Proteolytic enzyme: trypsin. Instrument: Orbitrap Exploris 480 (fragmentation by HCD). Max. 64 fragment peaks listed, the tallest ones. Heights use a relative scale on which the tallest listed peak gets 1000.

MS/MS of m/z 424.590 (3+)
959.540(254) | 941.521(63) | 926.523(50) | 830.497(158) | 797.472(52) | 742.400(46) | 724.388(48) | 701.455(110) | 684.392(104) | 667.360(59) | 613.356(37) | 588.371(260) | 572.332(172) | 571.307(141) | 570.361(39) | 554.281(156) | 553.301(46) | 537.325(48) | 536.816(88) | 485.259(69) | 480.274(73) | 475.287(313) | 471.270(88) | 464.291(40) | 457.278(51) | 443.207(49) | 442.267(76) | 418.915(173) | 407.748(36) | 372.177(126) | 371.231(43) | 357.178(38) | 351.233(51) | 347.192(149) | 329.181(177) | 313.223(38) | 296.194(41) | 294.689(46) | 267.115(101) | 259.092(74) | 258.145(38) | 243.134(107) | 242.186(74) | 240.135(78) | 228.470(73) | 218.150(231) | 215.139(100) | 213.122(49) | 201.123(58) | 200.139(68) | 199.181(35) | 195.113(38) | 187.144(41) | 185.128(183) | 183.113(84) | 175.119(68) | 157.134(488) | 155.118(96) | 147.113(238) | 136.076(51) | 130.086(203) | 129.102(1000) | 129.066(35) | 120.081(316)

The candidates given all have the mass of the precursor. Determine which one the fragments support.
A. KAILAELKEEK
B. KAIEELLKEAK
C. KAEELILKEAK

Best fit: B

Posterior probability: 99%
Peaks accounted for:
m/z 129.102: y1-H2O
m/z 157.134: AI-CO internal
m/z 475.287: y4
m/z 588.371: y5
m/z 959.540: y8
m/z 147.113: y1
m/z 218.150: y2
m/z 130.086: y1-NH3
m/z 185.128: AI internal
m/z 329.181: y3-H2O
m/z 418.915: precursor-NH3³⁺
m/z 572.332: y10²⁺
m/z 830.497: y7
m/z 554.281: b5-NH3
m/z 347.192: y3
m/z 571.307: b5
m/z 372.177: IEE internal
m/z 701.455: y6
m/z 243.134: IE internal
m/z 684.392: b6
m/z 215.139: IE-CO internal
m/z 471.270: y8-H2O²⁺
m/z 536.816: y9²⁺
m/z 183.113: b2-NH3
m/z 240.135: KE-H2O internal
m/z 442.267: b4
m/z 242.186: LK internal
m/z 259.092: EE internal
m/z 480.274: y8²⁺
m/z 485.259: IEEL internal
m/z 200.139: b2
m/z 941.521: y8-H2O
m/z 667.360: b6-NH3
m/z 201.123: y2-NH3
m/z 797.472: b7
m/z 351.233: y6²⁺
m/z 457.278: y4-H2O
m/z 213.122: b4-NH3²⁺
m/z 294.689: y5²⁺
m/z 553.301: b5-H2O
m/z 371.231: LKE internal
m/z 296.194: b3-NH3
m/z 570.361: y5-H2O
m/z 313.223: b3
m/z 258.145: KE internal